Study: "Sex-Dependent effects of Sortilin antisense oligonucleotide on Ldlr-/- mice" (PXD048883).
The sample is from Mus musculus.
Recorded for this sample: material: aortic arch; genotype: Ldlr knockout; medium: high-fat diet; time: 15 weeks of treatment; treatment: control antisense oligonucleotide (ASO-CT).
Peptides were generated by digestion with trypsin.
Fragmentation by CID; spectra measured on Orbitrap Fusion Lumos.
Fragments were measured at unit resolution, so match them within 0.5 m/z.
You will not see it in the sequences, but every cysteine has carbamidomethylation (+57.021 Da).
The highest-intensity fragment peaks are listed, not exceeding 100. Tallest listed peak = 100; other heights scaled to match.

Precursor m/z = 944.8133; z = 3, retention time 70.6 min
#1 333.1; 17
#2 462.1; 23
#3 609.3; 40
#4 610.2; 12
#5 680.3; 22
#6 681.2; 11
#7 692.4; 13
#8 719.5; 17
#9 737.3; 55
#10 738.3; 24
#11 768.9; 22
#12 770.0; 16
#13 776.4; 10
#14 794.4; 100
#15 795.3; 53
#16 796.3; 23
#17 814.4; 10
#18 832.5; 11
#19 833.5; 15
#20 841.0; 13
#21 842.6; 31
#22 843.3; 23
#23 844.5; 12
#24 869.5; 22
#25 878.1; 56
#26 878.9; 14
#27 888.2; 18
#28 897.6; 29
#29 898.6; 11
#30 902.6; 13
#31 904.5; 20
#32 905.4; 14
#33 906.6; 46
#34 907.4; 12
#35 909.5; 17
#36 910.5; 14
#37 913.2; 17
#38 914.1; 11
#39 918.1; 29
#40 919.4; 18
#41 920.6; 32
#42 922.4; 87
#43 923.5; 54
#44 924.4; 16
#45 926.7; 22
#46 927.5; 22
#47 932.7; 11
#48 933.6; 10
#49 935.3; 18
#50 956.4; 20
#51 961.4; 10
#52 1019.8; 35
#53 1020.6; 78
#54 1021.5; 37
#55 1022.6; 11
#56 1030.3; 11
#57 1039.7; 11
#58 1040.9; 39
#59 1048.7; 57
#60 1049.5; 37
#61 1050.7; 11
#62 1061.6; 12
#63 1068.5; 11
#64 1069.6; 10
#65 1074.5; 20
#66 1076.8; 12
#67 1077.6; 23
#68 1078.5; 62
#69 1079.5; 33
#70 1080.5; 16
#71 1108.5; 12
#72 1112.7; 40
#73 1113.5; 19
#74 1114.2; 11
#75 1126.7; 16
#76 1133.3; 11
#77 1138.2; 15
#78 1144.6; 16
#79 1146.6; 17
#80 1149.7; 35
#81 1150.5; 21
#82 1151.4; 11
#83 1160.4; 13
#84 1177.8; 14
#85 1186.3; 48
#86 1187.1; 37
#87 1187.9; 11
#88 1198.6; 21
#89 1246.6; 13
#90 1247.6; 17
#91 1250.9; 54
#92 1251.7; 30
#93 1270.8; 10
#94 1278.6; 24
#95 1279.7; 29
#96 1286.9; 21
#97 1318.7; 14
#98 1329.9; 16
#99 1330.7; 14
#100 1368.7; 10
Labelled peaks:
y3 +GTR 333.1
y4 +E 462.1
y5 +F 609.3
y6 +A 680.3
y7 +G 737.3
y8 +G 794.4
y9 +Q 922.4
y11 +GV 1078.5
y12 +A 1149.7
y13 +E 1278.6
y24(2+) 1286.9
b11 1368.7
b14(2+) +SVE 842.6
b15(2+) +A 878.1
b16(2+) +G 906.6
b18(2+) +VQ 1019.8
b19(2+) +G 1048.7
b21(2+) +GA 1112.7
b22(2+) +F 1186.3
b23(2+) +E 1250.9
b25(2+) +GT 1329.9
y9-H2O 904.5
y5 iso1 610.2
y6 iso1 681.2
y7 iso1 738.3
y8 iso1 795.3
y9 iso1 923.5
y11 iso1 1079.5
Call: LM[+15.9949]PLLRQEELESVEAGVQGGAFEGTR
Confidence: confident
Could also be: none
Modified residues: oxidation on M2
Chemical formula: C121H198N34O42S
Precursor error: +2.0 ppm
Cleavages seen: 14 of 25
Protein match: EH domain-containing protein 2 (Ehd2, Q8BH64)
Position in protein: 393-418
Order not fixed by the main ion series: L1-M2, P3-E11, S12-V13, G24-T25